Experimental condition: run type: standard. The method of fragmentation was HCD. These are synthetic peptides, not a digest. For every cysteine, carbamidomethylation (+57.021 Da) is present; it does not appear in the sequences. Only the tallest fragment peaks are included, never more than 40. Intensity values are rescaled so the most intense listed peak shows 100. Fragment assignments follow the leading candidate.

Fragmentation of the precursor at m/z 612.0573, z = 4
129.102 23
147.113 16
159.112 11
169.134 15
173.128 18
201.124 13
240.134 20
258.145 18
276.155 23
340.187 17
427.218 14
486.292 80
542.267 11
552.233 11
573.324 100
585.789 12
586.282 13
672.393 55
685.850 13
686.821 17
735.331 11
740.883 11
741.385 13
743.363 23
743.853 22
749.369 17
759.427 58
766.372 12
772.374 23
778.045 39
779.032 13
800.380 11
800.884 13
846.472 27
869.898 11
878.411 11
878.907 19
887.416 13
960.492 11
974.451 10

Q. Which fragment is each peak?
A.
y1 +K 147.113
y2 +E 276.155
y4 +PL 486.292
y5 +S 573.324
y6 +V 672.393
y7 +S 759.427
y9 +NS 960.492
y21³⁺ 778.045
b2 +IS 201.124
b3 +G 258.145
b12²⁺ 685.850
b13²⁺ +D 743.363
b14²⁺ +N 800.380
b16²⁺ +SS 887.416
y1-H2O 129.102
b3-H2O 240.134
b16-H2O²⁺ 878.411
b16-NH3²⁺ 878.907
a2 173.128
int. PLE 340.187
int. SPLE 427.218
b14²⁺ M+1 800.884

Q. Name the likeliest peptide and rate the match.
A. ISGCKHFEKPVSDNSSVSPLEK
Probability: 99%

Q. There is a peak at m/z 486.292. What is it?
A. m/z 486.292 = y4; the last 4 residues (PLEK), charge 1+.

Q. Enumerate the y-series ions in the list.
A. y1, y2, y4, y5, y6, y7, y9 and y21.